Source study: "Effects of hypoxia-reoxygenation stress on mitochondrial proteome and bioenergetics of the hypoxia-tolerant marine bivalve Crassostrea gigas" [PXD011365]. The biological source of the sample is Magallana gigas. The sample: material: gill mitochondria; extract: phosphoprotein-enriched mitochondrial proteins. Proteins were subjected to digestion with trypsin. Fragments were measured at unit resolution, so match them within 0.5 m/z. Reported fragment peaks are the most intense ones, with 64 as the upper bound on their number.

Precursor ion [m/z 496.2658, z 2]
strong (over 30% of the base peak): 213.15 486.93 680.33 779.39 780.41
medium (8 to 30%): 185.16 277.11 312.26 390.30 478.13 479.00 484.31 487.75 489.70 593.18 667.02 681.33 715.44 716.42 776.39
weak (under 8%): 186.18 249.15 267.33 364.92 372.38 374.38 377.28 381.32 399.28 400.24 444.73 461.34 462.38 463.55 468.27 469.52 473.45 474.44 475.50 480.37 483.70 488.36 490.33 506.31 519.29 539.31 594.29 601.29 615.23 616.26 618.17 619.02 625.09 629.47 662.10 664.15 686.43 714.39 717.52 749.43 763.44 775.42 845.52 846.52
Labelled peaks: y3+ +AMR (377.28) | y4+ +E (506.31) | y5+ +S (593.18) | y6+ +S (680.33) | y7+ +V (779.39) | y7++ (390.30) | b2+ +LV (213.15) | b3+ +V (312.26) | b4+ +S (399.28) | b7+ +SEA (686.43) | b5-H2O+ (468.27) | a2+ (185.16) | parent-H2O++ (486.93) | y5+ isotope (594.29) | y6+ isotope (681.33) | y7+ isotope (780.41)
Candidate peptides:
  LVVSSEAMR (99%)
PTMs: none
Molecular formula: C41H74N12O14S
Bonds covered: 6 of 8
Neutral mass: 990.517 Da